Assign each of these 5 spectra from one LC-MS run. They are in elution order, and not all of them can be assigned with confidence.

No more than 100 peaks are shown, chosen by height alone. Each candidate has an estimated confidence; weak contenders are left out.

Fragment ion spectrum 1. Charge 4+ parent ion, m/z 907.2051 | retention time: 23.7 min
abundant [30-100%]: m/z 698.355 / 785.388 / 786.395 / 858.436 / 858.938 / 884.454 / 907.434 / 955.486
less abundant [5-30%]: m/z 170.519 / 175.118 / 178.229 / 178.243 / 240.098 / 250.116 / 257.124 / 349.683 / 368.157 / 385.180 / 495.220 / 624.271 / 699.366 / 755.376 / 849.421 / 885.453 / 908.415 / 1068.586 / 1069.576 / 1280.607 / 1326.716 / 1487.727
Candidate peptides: {"NKQQQQQQQQQQQQQQQHSAVLAVSPSQNPR": 0.60, "another sequence or form": 0.40}
Ion assignments:
175.118	y1
698.355	y6
349.683	y6 2+
785.388	y7
884.454	y8
955.486	y9
755.376	b6
257.124	internal QQ
385.180	internal QQQ
786.395	y7 isotope
885.453	y8 isotope

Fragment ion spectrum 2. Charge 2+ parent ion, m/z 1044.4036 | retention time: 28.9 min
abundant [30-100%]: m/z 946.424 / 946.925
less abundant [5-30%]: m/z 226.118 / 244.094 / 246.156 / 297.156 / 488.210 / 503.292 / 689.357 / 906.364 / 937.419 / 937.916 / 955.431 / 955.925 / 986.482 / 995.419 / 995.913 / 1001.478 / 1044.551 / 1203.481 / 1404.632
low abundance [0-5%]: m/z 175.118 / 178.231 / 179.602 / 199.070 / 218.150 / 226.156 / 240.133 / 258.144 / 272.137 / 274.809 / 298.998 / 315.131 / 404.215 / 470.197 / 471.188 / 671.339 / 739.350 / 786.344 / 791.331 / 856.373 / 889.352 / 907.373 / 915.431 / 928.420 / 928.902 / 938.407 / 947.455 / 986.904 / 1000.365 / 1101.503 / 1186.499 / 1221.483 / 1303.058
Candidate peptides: {"RDTDAYS[Phospho]DLS[Phospho]DGEKEAR": 0.95}
Precursor mass error: +2.1 ppm
Share of listed intensity explained: 25%
Bonds covered: 6 of 16
Ion assignments:
175.118	y1
246.156	y2
503.292	y4
689.357	y6
272.137	b2
488.210	b4
671.339	y6-H2O
986.482	y9-H3PO4
1101.503	y10-H3PO4
470.197	b4-H2O
471.188	b4-NH3
791.331	b7-H3PO4
906.364	b8-H3PO4
995.419	precursor-H3PO4 2+
907.373	b8-H3PO4 isotope
995.913	precursor-H3PO4 2+ isotope

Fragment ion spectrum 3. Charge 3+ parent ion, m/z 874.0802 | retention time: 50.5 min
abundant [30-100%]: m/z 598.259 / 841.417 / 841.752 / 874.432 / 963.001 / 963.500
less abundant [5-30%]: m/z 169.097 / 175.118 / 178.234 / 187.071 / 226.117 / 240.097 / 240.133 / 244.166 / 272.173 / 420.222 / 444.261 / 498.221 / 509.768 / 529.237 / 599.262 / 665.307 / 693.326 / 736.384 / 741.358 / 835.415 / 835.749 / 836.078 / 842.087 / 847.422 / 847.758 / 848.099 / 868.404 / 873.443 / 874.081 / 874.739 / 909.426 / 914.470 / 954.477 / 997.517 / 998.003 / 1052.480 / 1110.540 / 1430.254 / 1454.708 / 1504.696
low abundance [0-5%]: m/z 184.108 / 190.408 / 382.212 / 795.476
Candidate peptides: {"REQDS[Phospho]PPMKPGALDAIREETGSR": 0.90}
Precursor mass error: +2.9 ppm
Share of listed intensity explained: 58%
Bonds covered: 7 of 22
Ion assignments:
175.118	y1
420.222	y4
509.768	y9 2+
736.384	y14 2+
914.470	y17 2+
963.001	y18 2+
529.237	b4
1454.708	y14-NH3
954.477	y18-NH3 2+
997.517	y19-H3PO4 2+
598.259	b5-H3PO4
841.417	precursor-H3PO4 3+
868.404	precursor-NH3 3+
874.081	precursor 3+
187.071	internal DA
226.117	internal PGA
599.262	b5-H3PO4 isotope
841.752	precursor-H3PO4 3+ isotope
842.087	precursor-H3PO4 3+ 2nd isotope
963.500	y18 2+ isotope

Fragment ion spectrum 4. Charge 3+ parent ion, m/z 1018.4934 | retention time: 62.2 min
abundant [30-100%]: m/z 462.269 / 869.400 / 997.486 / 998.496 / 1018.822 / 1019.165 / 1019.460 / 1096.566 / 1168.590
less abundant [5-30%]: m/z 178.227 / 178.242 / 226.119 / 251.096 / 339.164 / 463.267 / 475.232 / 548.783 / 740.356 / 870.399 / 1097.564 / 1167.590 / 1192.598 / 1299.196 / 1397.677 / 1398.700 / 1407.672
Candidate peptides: {"KLLEAHEEQNVDSYTEAVKEYDSISR": 0.90}
Precursor mass error: -1.4 ppm
Share of listed intensity explained: 53%
Bonds covered: 8 of 25
Ion assignments:
462.269	y4
740.356	y6
869.400	y7
997.486	y8
1096.566	y9
548.783	y9 2+
1167.590	y10
1397.677	y12
1192.598	b10
870.399	y7 isotope
998.496	y8 isotope
1097.564	y9 isotope
1168.590	y10 isotope

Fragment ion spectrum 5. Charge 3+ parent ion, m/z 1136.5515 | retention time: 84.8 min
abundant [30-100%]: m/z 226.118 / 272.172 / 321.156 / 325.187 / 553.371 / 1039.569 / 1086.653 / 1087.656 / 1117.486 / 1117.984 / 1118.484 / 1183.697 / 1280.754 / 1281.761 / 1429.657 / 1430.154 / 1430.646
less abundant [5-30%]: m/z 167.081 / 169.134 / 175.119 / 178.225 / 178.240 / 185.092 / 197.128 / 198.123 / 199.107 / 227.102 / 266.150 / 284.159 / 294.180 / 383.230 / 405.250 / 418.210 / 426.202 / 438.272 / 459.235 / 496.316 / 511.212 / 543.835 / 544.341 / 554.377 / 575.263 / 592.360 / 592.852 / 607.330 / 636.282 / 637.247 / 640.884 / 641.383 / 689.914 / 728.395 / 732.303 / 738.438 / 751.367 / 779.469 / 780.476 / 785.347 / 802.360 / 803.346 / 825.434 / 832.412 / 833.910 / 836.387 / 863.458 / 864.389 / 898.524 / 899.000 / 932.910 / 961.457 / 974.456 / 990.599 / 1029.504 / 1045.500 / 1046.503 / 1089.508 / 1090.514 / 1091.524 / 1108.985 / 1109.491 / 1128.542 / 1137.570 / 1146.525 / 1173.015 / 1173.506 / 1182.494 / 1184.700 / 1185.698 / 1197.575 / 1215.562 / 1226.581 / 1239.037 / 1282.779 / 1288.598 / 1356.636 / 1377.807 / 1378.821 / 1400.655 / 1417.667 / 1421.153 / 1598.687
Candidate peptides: {"YSVHSIDTAATSTT[Phospho]PPGS[Phospho]PPPPPPLPEPPVLK": 0.50, "YSVHSIDTAATS[Phospho]TTPPGS[Phospho]PPPPPPLPEPPVLK": 0.10, "YSVHSIDTAATST[Phospho]TPPGS[Phospho]PPPPPPLPEPPVLK": 0.10, "YSVHSIDTAATS[Phospho]TT[Phospho]PPGSPPPPPPLPEPPVLK": 0.05, "another sequence or form": 0.25}
The peaks do not settle the modification site.
Ion assignments for the first candidate:
553.371	y5
779.469	y7
1086.653	y10
543.835	y10 2+
1183.697	y11
592.360	y11 2+
1280.754	y12
640.884	y12 2+
1377.807	y13
1417.667	y27 2+
802.360	b7
974.456	b9
1045.500	b10
1146.525	b11
438.272	y8-NH3 2+
1128.542	b11-H2O
1215.562	b12-H2O
294.180	internal PPV
405.250	internal PPPL
544.341	y10 2+ isotope
554.377	y5 isotope
641.383	y12 2+ isotope
780.476	y7 isotope
1046.503	b10 isotope
1087.656	y10 isotope
1184.700	y11 isotope
1185.698	y11 2nd isotope
1281.761	y12 isotope
1378.821	y13 isotope

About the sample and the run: Derived from Mus musculus. Recorded for this sample: strain: C57; material: sensorimotor cortex homogenate; treatment: alpha-synuclein preformed fibrils; time: 3 months post-injection; extract: phosphopeptide enrichment (PolyMAC). Proteolysis was carried out with trypsin. These are HCD spectra acquired on Orbitrap Fusion Lumos.